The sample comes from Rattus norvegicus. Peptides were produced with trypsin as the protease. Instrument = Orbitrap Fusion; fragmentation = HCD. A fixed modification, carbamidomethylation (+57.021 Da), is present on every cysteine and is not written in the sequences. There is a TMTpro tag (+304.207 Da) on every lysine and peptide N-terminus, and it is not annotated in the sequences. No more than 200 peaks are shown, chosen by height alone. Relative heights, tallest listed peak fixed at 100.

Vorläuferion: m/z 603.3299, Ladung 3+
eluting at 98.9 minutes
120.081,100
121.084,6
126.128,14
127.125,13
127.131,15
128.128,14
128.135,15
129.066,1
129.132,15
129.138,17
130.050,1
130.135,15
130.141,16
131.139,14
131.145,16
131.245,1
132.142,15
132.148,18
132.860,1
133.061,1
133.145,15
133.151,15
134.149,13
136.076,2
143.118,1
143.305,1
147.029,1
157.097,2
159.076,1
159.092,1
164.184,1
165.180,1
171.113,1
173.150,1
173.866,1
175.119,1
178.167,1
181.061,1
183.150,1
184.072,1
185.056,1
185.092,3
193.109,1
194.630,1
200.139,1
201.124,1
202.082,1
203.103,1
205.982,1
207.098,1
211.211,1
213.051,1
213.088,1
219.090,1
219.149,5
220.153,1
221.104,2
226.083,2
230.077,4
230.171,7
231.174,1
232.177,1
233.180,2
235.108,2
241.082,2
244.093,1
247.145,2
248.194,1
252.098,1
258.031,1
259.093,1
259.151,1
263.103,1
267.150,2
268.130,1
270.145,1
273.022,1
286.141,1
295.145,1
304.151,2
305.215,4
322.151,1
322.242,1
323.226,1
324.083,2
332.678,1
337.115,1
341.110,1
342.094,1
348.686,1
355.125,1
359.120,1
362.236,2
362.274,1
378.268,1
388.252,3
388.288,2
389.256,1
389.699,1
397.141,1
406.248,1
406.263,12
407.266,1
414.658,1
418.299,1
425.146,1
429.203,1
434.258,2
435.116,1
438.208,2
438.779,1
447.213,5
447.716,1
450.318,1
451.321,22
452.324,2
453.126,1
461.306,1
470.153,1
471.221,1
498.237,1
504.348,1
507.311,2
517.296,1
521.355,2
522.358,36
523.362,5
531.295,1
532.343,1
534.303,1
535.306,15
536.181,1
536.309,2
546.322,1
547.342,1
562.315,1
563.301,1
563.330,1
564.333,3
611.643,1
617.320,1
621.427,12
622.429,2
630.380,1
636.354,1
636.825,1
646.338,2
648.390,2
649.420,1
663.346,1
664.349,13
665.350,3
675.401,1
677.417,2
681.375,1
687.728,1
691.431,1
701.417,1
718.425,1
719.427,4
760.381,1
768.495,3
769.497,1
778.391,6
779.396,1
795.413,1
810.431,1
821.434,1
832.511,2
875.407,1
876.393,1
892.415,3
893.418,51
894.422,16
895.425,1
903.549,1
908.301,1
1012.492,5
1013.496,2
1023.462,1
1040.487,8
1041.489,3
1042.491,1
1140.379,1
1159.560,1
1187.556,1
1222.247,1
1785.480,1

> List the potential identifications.
1. TEENDFFVAK (prob. 99%)

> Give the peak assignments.
120.081 = immonium F, 121.084 = immonium F+i, 126.128 = tag reporter, 127.125 = tag reporter, 127.131 = tag reporter, 128.128 = tag reporter, 128.135 = tag reporter, 129.132 = tag reporter, 129.138 = tag reporter, 130.135 = tag reporter, 130.141 = tag reporter, 131.139 = tag reporter, 131.145 = tag reporter, 132.142 = tag reporter, 132.148 = tag reporter, 133.145 = tag reporter, 133.151 = tag reporter, 134.149 = tag reporter, 143.118 = internal VA-CO, 171.113 = internal VA, 202.082 = internal ND-CO, 219.149 = internal FV-CO, 220.153 = internal FV-CO+i, 226.083 = internal EN-H2O, 230.077 = internal ND, 235.108 = internal DF-CO, 241.082 = internal EE-H2O, 244.093 = internal EN, 247.145 = internal FV, 259.093 = internal EE, 263.103 = internal DF, 267.150 = internal FF-CO, 295.145 = internal FF, 305.215 = intact tag, 341.110 = internal END-H2O, 359.120 = internal END, 378.268 = a1, 406.263 = b1, 407.266 = b1+i, 451.321 = y1, 452.324 = y1+i, 504.348 = y2-H2O, 507.311 = a2, 517.296 = b2-H2O, 522.358 = y2, 523.362 = y2+i, 535.306 = b2, 536.309 = b2+i, 621.427 = y3, 622.429 = y3+i, 636.354 = a3, 646.338 = b3-H2O, 664.349 = b3, 665.350 = b3+i, 760.381 = b4-H2O, 768.495 = y4, 769.497 = y4+i, 778.391 = b4, 779.396 = b4+i, 875.407 = b5-H2O, 876.393 = b5-NH3, 893.418 = b5, 894.422 = b5+i, 895.425 = b5+2i, 1012.492 = a6, 1013.496 = a6+i, 1023.462 = b6-NH3, 1040.487 = b6, 1041.489 = b6+i, 1042.491 = b6+2i, 1159.560 = a7, 1187.556 = b7

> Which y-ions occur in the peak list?
y1, y2, y3 and y4.

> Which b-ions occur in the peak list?
b1, b2, b3, b4, b5, b6 and b7.